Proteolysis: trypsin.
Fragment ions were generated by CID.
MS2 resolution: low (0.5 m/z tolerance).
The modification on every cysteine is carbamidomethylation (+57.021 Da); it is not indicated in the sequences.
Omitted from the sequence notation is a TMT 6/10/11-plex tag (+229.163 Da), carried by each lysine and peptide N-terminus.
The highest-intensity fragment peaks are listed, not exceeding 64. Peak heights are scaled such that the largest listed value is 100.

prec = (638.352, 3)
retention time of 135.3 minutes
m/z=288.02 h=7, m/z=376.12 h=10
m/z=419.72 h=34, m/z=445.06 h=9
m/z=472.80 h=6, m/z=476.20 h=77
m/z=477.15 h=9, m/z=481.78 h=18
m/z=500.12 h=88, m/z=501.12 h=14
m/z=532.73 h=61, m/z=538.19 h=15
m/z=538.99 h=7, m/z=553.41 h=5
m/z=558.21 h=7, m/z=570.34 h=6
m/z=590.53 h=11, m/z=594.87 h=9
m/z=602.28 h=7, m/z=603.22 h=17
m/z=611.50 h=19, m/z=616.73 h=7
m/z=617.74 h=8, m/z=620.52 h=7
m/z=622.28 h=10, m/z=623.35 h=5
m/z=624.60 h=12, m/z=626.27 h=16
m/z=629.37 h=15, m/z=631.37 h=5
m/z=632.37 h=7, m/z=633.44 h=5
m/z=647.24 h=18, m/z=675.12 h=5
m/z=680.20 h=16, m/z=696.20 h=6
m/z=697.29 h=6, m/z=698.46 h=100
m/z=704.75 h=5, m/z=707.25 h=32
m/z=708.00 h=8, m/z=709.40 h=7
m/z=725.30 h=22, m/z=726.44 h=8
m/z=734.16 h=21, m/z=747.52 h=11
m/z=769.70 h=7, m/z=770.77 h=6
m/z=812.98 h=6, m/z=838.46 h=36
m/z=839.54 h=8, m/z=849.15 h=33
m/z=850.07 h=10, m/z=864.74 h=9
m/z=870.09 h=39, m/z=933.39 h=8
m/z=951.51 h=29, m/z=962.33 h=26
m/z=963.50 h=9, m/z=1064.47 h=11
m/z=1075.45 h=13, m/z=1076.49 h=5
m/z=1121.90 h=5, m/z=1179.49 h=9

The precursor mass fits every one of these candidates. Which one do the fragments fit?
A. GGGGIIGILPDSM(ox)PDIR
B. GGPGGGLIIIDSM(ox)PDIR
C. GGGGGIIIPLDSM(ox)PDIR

B

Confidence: 99%
Annotation:
y(2) 288.02
y(4) 500.12
y(5) 647.24
y(6) 734.16
y(7) 849.15
y(8) 962.33
y(8)^2 481.78
y(9) 1075.45
y(9)^2 538.19
y(10)^2 594.87
y(12)^2 680.20
b(7) 725.30
b(8) 838.46
b(8)^2 419.72
b(9) 951.51
b(9)^2 476.20
b(10) 1064.47
b(10)^2 532.73
b(11) 1179.49
b(11)^2 590.53
b(16)^2 870.09
y(8)-H2O^2 472.80
b(9)-H2O 933.39
b(13)-H2O^2 698.46
a(7) 697.29
b(13)^2 or b(7)-H2O 707.25
prec-H2O^3 632.37
y(4) iso1 501.12
b(7) iso1 726.44
b(8) iso1 839.54
y(7) iso1 850.07
y(8) iso1 963.50
y(9) iso1 1076.49